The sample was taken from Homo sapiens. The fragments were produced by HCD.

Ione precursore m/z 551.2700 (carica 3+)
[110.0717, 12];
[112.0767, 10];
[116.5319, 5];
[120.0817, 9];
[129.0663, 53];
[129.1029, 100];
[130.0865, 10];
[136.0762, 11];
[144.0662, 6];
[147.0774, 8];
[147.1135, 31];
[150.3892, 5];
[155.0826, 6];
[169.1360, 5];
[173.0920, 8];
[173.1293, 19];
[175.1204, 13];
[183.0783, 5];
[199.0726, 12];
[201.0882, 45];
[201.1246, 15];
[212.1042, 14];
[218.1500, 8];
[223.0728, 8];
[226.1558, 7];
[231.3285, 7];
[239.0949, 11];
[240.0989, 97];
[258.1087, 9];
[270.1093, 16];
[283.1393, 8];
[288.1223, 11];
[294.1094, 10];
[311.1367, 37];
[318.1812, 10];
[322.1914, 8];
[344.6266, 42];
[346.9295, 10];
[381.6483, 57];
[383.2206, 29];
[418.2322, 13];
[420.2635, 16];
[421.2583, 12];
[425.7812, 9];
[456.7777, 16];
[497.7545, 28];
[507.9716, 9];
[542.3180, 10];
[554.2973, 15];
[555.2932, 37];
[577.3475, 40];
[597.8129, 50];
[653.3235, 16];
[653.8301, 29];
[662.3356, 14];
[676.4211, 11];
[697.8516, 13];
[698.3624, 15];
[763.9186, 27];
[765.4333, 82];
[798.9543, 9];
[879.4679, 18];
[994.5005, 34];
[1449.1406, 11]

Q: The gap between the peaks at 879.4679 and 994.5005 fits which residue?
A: That is a gap of 115.0326, so it matches aspartate (D) (residue mass 115.0269).

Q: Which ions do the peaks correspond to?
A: H immonium at 110.0717, y1-H2O at 129.1029, y1-NH3 at 130.0865, y1 at 147.1135, int AE-CO at 173.0920, int AE-H2O at 183.0783, int AE at 201.0882, y2-NH3 at 201.1246, int NP at 212.1042, y2 at 218.1500, b2-H2O at 240.0989, b2 at 258.1087, int AES-H2O at 270.1093, int AES at 288.1223, b3-H2O at 311.1367, y7 2+ at 383.2206, y4 at 418.2322, y9 2+ at 497.7545, y10 2+ at 554.2973, y5 at 555.2932, y11 2+ at 597.8129, y12-H2O 2+ at 653.3235, y12-NH3 2+ at 653.8301, y12 2+ at 662.3356, y13 2+ at 697.8516, y7 at 765.4333, y8 at 879.4679, y9 at 994.5005

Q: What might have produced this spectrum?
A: {"EQAESIDNPLHEAAK": 0.99}

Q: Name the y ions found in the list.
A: y1, y2, y4, y5, y7, y8, y9, y10, y11, y12 and y13.